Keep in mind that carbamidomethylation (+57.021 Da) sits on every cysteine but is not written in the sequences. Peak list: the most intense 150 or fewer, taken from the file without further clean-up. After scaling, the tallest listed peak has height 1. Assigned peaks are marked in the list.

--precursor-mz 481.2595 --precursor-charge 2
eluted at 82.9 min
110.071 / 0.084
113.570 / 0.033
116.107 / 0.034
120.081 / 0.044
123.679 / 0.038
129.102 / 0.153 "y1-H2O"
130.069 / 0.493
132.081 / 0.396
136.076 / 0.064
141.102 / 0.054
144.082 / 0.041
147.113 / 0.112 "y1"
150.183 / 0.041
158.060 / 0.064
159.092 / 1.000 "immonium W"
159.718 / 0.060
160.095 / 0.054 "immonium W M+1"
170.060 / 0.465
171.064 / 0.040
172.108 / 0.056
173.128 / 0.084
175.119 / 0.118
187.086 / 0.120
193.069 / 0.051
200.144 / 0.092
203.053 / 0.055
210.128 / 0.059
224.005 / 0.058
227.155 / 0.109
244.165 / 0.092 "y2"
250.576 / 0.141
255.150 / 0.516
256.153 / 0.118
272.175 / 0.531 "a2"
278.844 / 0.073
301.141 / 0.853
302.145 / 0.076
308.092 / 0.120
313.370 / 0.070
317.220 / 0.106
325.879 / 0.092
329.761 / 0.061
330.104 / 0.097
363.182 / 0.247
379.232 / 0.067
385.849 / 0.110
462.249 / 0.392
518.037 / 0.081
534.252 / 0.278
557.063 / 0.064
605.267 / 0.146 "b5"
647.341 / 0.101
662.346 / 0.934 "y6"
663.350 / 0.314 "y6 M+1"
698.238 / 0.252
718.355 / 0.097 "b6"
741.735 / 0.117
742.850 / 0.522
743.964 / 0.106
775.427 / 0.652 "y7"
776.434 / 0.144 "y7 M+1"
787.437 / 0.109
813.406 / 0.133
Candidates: {"WLGPEIPK plus a sodium ion in place of a proton (+21.982 Da), site not determined": 0.90}
Precursor neutral mass: 960.504 Da

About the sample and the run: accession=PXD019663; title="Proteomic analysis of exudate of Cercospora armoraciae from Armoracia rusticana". The biological source of the sample is Cercospora armoraciae. Recorded for this sample: material: hyphal exudate droplets; medium: potato dextrose agar; time: 20 days growth. Proteins were subjected to digestion with trypsin. Spectra from Orbitrap Fusion Lumos.